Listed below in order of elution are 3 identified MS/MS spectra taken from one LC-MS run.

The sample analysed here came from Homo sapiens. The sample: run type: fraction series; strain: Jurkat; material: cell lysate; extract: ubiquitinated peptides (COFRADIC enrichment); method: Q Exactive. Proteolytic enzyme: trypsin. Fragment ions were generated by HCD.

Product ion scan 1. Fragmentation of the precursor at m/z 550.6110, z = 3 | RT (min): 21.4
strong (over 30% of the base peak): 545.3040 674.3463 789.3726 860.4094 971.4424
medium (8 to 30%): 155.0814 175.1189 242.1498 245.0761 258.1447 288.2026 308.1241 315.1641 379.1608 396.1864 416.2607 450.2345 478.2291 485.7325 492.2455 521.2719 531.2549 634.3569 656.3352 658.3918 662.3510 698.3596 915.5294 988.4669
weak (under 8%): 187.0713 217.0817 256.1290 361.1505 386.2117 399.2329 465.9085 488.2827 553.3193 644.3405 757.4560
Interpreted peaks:
y1 +R	175.1189
y2 +L	288.2026
y3 +Q	416.2607
y4 +E	545.3040
y5 +E	674.3463
y6 +D	789.3726
y7 +A	860.4094
y8 +Q	988.4669
b2 +(ac)-KS	258.1447
b3 +G	315.1641
b4 +Y	478.2291
b6 +AI	662.3510
y3-NH3	399.2329
y5-H2O	656.3352
y8-NH3	971.4424
y8-H2O++	485.7325
b5-H2O	531.2549
b6-H2O	644.3405
a4	450.2345
a6	634.3569
int AD	187.0713
int DE-CO	217.0817
int IQ	242.1498
int DE	245.0761
int SGY	308.1241
int SGYA	379.1608
Interpretation: (ac)-KSGYAIQADEEQLR (almost certain)

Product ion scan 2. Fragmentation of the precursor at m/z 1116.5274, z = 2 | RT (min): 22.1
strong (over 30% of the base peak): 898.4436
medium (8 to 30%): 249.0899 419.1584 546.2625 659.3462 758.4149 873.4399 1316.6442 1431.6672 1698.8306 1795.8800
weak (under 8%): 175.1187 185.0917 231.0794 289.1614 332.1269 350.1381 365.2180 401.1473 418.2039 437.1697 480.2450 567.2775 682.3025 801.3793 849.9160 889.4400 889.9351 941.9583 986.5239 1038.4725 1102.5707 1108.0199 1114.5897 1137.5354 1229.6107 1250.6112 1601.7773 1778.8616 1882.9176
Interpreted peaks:
y1 +R	175.1187
y2 +N	289.1614
y3 +E	418.2039
y4 +Q	546.2625
y5 +I	659.3462
y6 +V	758.4149
y7 +D	873.4399
y8 +L	986.5239
y9 +Q	1114.5897
y10 +D	1229.6107
y11 +S	1316.6442
y12 +D	1431.6672
y13 +K(ac)	1601.7773
y14 +P	1698.8306
y14++	849.9160
y15 +P	1795.8800
y15++	898.4436
y16 +S	1882.9176
y16++	941.9583
b2 +M(ox)T	249.0899
b3 +T	350.1381
b4 +S	437.1697
b7 +PPK(ac)	801.3793
y15-NH3	1778.8616
y15-H2O++	889.4400
y15-NH3++	889.9351
b2-CH4SO	185.0917
b2-H2O	231.0794
b3-H2O	332.1269
b4-H2O	419.1584
b6-CH4SO	567.2775
parent-NH3++	1108.0199
int PPK(ac)	365.2180
int PPK(ac)D	480.2450
int PPK(ac)DSD	682.3025
Interpretation: M(ox)TTSPPK(ac)DSDQLDVIQENR (almost certain)

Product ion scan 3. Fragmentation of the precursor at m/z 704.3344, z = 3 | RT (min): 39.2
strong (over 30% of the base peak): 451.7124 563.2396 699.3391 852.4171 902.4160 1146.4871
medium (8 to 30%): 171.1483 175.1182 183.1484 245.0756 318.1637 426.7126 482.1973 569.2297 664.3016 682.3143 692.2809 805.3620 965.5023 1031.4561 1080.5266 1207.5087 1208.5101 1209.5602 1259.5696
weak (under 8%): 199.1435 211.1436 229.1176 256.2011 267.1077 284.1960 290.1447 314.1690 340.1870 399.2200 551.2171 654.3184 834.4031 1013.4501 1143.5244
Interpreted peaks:
y1 +R	175.1182
y2 +D	290.1447
y5 +GSE	563.2396
y6 +E	692.2809
y7 +L	805.3620
y8 +P	902.4160
y8++	451.7124
y9 +E	1031.4561
y10 +D	1146.4871
y11 +I	1259.5696
b2 +HE	267.1077
b5 +SGA	482.1973
b6 +S	569.2297
b7 +I	682.3143
b8 +K(ac)	852.4171
b8++	426.7126
b9 +I	965.5023
b10 +D	1080.5266
b11 +E	1209.5602
y9-H2O	1013.4501
b6-H2O	551.2171
b7-H2O	664.3016
b8-H2O	834.4031
a7	654.3184
int PL-CO	183.1484
int PL	211.1436
int ID	229.1176
int DE	245.0756
int IK(ac)-CO	256.2011
int IK(ac)	284.1960
int EPL	340.1870
int K(ac)ID	399.2200
Interpretation: HESGASIK(ac)IDEPLEGSEDR (almost certain)